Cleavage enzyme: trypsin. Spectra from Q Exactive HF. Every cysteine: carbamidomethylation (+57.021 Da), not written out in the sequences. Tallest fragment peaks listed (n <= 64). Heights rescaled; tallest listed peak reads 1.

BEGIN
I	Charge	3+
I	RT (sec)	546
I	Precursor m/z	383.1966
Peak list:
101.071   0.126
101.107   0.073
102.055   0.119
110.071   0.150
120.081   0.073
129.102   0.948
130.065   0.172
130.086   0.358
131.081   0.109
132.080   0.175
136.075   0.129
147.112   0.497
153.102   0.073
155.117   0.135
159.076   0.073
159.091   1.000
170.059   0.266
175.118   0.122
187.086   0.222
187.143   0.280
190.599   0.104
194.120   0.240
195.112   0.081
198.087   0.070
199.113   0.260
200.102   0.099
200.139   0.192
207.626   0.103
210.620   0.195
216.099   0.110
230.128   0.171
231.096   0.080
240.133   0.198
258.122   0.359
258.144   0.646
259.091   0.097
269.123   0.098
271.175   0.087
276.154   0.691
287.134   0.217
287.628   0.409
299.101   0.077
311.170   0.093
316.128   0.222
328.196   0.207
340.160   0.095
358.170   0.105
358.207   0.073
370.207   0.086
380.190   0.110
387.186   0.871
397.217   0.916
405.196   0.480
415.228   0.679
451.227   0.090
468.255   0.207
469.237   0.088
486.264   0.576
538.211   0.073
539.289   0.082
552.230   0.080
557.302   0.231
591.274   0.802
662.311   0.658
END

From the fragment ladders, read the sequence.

In neutral form, the 3+ precursor at m/z 383.1966 has a mass of 1146.568 Da.

y fragments, read from the C-terminus, starting with one water and one proton (19.018):
y1 147.112: +128.094 = K
y2 276.154: +129.042 = E
y3 405.196: +129.042 = E
y4 591.274: +186.078 = W
y5 662.311: +71.037 = A
Last y ion to MH+: 485.26 = residues not identified by this step

From the N-terminus, the b series, with one proton (1.007) as its origin:
b2 200.139: +199.132 = a gap that fits A + K (order open)
b3 328.196: +128.057 = Q
b4 415.228: +87.032 = S
b5 486.264: +71.036 = A
b6 557.302: +71.038 = A

Together the steps give [199.132]QSAAWEEK, with each open stretch written as its mass.

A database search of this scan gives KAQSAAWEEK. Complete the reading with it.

The gap of 199.132 is KA, calculated 199.132.
Peptide mass: 1146.567 Da (calculated).

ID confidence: 0.99
Interpreted peaks:
147.11 y1
276.15 y2
405.20 y3
591.27 y4
662.31 y5
200.14 b2
328.20 b3
415.23 b4
486.26 b5
557.30 b6
129.10 y1-H2O
130.09 y1-NH3
258.14 y2-H2O
387.19 y3-H2O
287.13 y4-H2O^2+
287.63 y4-NH3^2+
358.17 y6-H2O^2+
311.17 b3-NH3
397.22 b4-H2O
199.11 b4-H2O^2+
468.26 b5-H2O
469.24 b5-NH3
539.29 b6-H2O
101.11 a1
131.08 int SA-CO
159.08 int SA
198.09 int QS-H2O
200.10 int AQ
216.10 int QS
230.13 int AW-CO
231.10 int EE-CO
258.12 int AW
259.09 int EE
316.13 int WE
101.07 Q immonium
102.06 E immonium
159.09 W immonium